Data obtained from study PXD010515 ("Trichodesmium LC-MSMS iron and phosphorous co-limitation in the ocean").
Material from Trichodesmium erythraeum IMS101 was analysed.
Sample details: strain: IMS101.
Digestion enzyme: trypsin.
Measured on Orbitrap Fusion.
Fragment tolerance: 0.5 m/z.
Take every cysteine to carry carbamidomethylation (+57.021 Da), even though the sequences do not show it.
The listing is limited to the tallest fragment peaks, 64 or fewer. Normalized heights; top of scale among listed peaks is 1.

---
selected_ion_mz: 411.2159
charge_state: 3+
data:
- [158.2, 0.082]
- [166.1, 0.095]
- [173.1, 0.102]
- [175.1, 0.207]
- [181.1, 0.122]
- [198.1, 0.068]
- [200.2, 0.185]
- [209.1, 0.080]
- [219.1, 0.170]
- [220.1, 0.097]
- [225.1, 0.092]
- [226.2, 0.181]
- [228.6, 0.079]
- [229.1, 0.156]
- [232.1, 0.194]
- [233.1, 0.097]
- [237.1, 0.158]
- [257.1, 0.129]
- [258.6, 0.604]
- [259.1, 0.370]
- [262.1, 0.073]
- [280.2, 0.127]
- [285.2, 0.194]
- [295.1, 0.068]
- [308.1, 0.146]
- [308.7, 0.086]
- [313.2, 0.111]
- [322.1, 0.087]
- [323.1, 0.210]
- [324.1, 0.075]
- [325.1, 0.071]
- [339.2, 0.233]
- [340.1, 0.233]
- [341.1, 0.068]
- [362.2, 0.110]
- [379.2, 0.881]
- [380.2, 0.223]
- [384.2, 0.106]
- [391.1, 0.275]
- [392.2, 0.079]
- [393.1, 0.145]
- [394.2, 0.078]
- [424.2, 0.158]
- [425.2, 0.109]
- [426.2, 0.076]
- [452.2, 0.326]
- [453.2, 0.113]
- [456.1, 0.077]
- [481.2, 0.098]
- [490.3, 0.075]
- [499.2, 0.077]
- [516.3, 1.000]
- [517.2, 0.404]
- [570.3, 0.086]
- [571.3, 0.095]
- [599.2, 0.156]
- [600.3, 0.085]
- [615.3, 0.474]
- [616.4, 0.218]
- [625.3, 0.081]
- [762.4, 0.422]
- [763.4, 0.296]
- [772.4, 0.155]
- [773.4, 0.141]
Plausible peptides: {"QNNIFVHFGR": "confident, 99%"}
Formula: C56H82N18O14; Calculated mass: 1230.6258 Da; Share of listed intensity explained: 51%; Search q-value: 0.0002; Taxon: Trichodesmium erythraeum; Precursor neutral mass: 1230.626 Da
Fragment annotation: 175.1 -> y1, 225.1 -> b2-H2O, 232.1 -> y2, 258.6 -> y4 2+, 308.1 -> y5 2+, 339.2 -> b3-H2O, 340.1 -> b3-NH3, 362.2 -> y3-NH3, 379.2 -> y3, 380.2 -> y3 M+1, 452.2 -> b4-H2O, 499.2 -> y4-NH3, 516.3 -> y4, 517.2 -> y4 M+1, 599.2 -> b5-H2O, 615.3 -> y5, 616.4 -> y5 M+1, 762.4 -> y6